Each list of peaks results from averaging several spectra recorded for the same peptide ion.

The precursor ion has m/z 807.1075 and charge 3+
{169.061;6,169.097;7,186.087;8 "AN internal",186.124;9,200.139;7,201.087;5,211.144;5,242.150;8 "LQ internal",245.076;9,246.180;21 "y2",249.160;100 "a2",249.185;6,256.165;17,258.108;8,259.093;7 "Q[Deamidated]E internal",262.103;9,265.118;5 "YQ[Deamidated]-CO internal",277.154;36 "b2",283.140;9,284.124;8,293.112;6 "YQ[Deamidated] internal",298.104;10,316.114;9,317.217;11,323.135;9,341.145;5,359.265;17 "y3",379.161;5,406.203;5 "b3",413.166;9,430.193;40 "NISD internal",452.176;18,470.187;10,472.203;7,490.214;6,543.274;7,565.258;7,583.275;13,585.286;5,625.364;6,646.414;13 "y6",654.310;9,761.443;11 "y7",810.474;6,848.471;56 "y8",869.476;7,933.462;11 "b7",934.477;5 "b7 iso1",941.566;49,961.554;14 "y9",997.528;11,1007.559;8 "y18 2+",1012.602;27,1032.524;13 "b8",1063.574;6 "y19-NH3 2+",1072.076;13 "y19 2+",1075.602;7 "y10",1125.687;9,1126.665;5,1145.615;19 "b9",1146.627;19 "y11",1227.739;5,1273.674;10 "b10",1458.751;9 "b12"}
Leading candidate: LYQ[Deamidated]EEIRVLQANISDTSVIVK
Match probability: 0.99
Modified residues: deamidation on Q3
Explained intensity: 56%
Residues the ladder does not order: L1-Y2, E4-R7, T16-V18, V20-K21

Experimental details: Sample from Escherichia coli. How were the ions fragmented? By HCD.